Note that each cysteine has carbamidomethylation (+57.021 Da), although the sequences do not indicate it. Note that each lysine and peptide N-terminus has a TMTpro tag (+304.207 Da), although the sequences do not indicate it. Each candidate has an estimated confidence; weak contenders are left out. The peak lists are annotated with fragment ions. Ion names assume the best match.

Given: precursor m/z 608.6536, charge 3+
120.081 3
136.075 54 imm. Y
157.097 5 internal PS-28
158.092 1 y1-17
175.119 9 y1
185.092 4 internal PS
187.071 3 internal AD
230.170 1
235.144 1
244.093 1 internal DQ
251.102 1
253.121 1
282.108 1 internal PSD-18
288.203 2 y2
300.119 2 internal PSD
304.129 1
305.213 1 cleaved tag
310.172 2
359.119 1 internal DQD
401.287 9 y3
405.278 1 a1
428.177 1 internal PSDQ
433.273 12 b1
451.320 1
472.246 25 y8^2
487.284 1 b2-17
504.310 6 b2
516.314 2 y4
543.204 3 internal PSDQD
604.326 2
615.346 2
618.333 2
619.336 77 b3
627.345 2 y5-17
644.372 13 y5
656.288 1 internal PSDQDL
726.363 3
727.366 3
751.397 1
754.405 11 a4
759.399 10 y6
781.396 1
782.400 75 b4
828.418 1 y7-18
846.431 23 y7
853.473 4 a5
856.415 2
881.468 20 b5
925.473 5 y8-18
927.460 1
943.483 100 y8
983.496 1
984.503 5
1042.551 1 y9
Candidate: QADYVPSDQDLLR
Estimated probability: 99%
Modified residues: only the fixed ones | Elemental formula: C73[13C]7H127N19[15N]2O27 | Error: +0.2 ppm | Matched intensity: 93% | Bond coverage: 12 of 12 | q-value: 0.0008 | Protein: Guanine nucleotide-binding protein G(s) subunit alpha isoforms XLas (Gnas, Q6R0H7) | Protein positions: 926-938 | Order taken from the database: none

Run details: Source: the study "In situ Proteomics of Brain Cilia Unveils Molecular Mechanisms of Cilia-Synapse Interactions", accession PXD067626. Origin (species): Mus musculus. Sample details: extract: streptavidin-enriched biotinylated proteins; fraction: fraction 2. The sample was digested using trypsin. For these spectra the fragmentation method was HCD.